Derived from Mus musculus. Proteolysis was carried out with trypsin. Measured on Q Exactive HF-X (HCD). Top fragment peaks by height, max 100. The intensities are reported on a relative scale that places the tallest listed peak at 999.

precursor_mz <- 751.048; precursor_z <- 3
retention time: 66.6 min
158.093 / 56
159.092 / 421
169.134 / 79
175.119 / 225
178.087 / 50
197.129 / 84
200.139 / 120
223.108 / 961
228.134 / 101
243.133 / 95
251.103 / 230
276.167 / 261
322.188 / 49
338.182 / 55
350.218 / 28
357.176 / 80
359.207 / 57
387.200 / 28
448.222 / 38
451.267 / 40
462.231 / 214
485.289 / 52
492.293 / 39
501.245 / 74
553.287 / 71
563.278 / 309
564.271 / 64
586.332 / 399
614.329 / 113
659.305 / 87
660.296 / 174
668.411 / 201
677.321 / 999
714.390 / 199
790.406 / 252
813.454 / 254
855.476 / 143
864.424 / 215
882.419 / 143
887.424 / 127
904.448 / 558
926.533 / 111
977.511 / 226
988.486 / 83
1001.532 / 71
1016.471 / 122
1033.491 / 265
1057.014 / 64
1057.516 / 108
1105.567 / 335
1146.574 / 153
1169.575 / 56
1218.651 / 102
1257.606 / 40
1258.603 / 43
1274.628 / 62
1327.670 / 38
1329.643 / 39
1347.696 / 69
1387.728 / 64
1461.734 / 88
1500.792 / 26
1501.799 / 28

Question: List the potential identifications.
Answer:
* SYYTVHLLQLENINTGETR	very high, 99%

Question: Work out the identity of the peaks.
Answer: y1 +R 175.119, y2 +T 276.167, y4 +GE 462.231, y5 +T 563.278, y6 +N 677.321, y7 +I 790.406, y8 +N 904.448, y9 +E 1033.491, y10 +L 1146.574, y11 +Q 1274.628, y12 +L 1387.728, y13 +L 1500.792, b2 +SY 251.103, b7 864.424, b8 +L 977.511, b9 +Q 1105.567, b9++ 553.287, b10 +L 1218.651, b11 +E 1347.696, b12 +N 1461.734, b17++ 988.486, y1-NH3 158.093, y3-H2O 387.200, y6-H2O 659.305, y6-NH3 660.296, y8-NH3 887.424, y9-NH3 1016.471, y11-NH3 1257.606, a2 223.108, internal-NI-CO 200.139, internal-NI 228.134, internal-LE 243.133, internal-TVH 338.182, internal-VHL 350.218, internal-LEN 357.176, internal-TVHL 451.267, internal-HLLQ 492.293, internal-YTVH 501.245, y11-NH3 M+1 1258.603, y13 M+1 1501.799

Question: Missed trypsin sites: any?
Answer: None.

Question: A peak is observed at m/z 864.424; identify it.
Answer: m/z 864.424 is labelled b7, which refers to the first 7 residues (SYYTVHL), charge 1+.

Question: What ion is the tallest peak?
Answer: That's y6 at m/z 677.321, in other words the last 6 residues (NTGETR), charge 1+.